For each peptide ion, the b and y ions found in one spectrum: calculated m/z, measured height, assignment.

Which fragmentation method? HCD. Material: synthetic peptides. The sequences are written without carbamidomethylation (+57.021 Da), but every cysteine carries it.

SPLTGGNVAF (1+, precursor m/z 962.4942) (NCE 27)
MZ=726.378|INT=100.0 <b8>
MZ=627.310|INT=50.9 <b7>
MZ=797.415|INT=42.0 <b9>
MZ=399.224|INT=19.5 <b4>
MZ=665.325|INT=14.2 <y7>
MZ=513.267|INT=13.6 <b6>
MZ=456.245|INT=11.4 <b5>
MZ=298.176|INT=10.1 <b3>
MZ=564.278|INT=6.4 <y6>
MZ=875.462|INT=6.1 <y9>
MZ=185.092|INT=5.6 <b2>
MZ=778.409|INT=2.7 <y8>
MZ=450.235|INT=1.3 <y4>
MZ=507.256|INT=1.3 <y5>
MZ=336.192|INT=1.1 <y3>
MZ=237.123|INT=1.0 <y2>
MZ=166.086|INT=0.3 <y1>

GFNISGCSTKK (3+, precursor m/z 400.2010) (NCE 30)
MZ=767.372|INT=100.0 <y7>
MZ=147.113|INT=39.8 <y1>
MZ=680.340|INT=29.2 <y6>
MZ=384.189|INT=24.9 <y7²⁺>
MZ=205.097|INT=19.7 <b2>
MZ=463.287|INT=14.5 <y4>
MZ=275.208|INT=12.7 <y2>
MZ=340.673|INT=11.2 <y6²⁺>
MZ=623.318|INT=11.2 <y5>
MZ=440.731|INT=10.2 <y8²⁺>
MZ=319.140|INT=8.7 <b3>
MZ=376.255|INT=8.4 <y3>
MZ=312.163|INT=4.1 <y5²⁺>
MZ=497.753|INT=2.5 <y9²⁺>

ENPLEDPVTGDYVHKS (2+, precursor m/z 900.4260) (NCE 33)
MZ=1102.553|INT=100.0 <y10>
MZ=244.093|INT=55.2 <b2>
MZ=371.204|INT=50.1 <y3>
MZ=906.432|INT=27.0 <y8>
MZ=1217.580|INT=26.9 <y11>
MZ=1346.622|INT=19.5 <y12>
MZ=341.146|INT=19.4 <b3>
MZ=778.883|INT=18.5 <y14²⁺>
MZ=234.145|INT=17.6 <y2>
MZ=805.384|INT=15.6 <y7>
MZ=633.336|INT=14.2 <y5>
MZ=454.230|INT=8.8 <b4>
MZ=551.780|INT=7.9 <y10²⁺>
MZ=470.272|INT=7.1 <y4>
MZ=1005.500|INT=6.3 <y9>
MZ=1459.706|INT=5.8 <y13>
MZ=1556.759|INT=5.3 <y14>
MZ=583.272|INT=4.9 <b5>
MZ=698.299|INT=3.1 <b6>
MZ=730.357|INT=2.2 <y13²⁺>
MZ=609.293|INT=1.9 <y11²⁺>

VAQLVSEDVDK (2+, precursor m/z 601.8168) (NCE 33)
MZ=692.310|INT=100.0 <y6>
MZ=791.378|INT=89.8 <y7>
MZ=299.171|INT=84.3 <b3>
MZ=904.462|INT=63.9 <y8>
MZ=171.113|INT=49.5 <b2>
MZ=147.113|INT=27.3 <y1>
MZ=262.140|INT=26.2 <y2>
MZ=412.255|INT=24.2 <b4>
MZ=476.235|INT=21.4 <y4>
MZ=361.208|INT=20.0 <y3>
MZ=605.278|INT=16.4 <y5>
MZ=1103.558|INT=13.8 <y10>
MZ=1032.521|INT=13.3 <y9>
MZ=396.193|INT=5.3 <y7²⁺>
MZ=511.324|INT=3.4 <b5>
MZ=516.764|INT=2.7 <y9²⁺>

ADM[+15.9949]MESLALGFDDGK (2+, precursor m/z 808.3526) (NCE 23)
MZ=638.278|INT=100.0 <y6>
MZ=822.399|INT=75.3 <y8>
MZ=751.362|INT=57.9 <y7>
MZ=1022.515|INT=57.0 <y10>
MZ=334.107|INT=36.8 <b3>
MZ=865.343|INT=33.4 <b8>
MZ=1151.558|INT=30.3 <y11>
MZ=594.190|INT=28.2 <b5>
MZ=978.427|INT=26.3 <b9>
MZ=935.483|INT=23.4 <y9>
MZ=434.188|INT=22.9 <y4>
MZ=794.306|INT=22.4 <b7>
MZ=715.321|INT=21.5 <y13²⁺>
MZ=1282.598|INT=21.4 <y12>
MZ=581.257|INT=13.9 <y5>
MZ=465.147|INT=12.2 <b4>
MZ=319.161|INT=9.3 <y3>
MZ=681.222|INT=9.2 <b6>
MZ=204.134|INT=8.6 <y2>
MZ=1035.448|INT=6.4 <b10>
MZ=1182.517|INT=5.0 <b11>
MZ=147.113|INT=2.2 <y1>
MZ=772.834|INT=2.2 <y14²⁺>
MZ=1297.544|INT=1.1 <b12>
MZ=187.071|INT=0.8 <b2>
MZ=1412.571|INT=0.6 <b13>

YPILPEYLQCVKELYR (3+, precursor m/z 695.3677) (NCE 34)
MZ=799.406|INT=100.0 <y12²⁺>
MZ=261.123|INT=31.8 <b2>
MZ=855.948|INT=27.7 <y13²⁺>
MZ=967.503|INT=26.4 <y7>
MZ=1095.562|INT=23.5 <y8>
MZ=686.358|INT=23.2 <y10²⁺>
MZ=374.207|INT=20.2 <b3>
MZ=708.404|INT=19.9 <y5>
MZ=1208.646|INT=13.9 <y9>
MZ=580.309|INT=12.4 <y4>
MZ=807.472|INT=11.7 <y6>
MZ=175.119|INT=11.2 <y1>
MZ=1371.709|INT=10.5 <y10>
MZ=487.292|INT=10.2 <b4>
MZ=451.266|INT=10.0 <y3>
MZ=750.879|INT=9.3 <y11²⁺>
MZ=604.826|INT=8.7 <y9²⁺>
MZ=338.182|INT=7.2 <y2>
MZ=1597.804|INT=6.9 <y12>
MZ=1500.752|INT=4.4 <y11>
MZ=548.284|INT=3.1 <y8²⁺>
MZ=713.387|INT=2.8 <b6>
MZ=912.490|INT=2.4 <y14²⁺>
MZ=484.255|INT=2.2 <y7²⁺>
MZ=354.706|INT=1.4 <y5²⁺>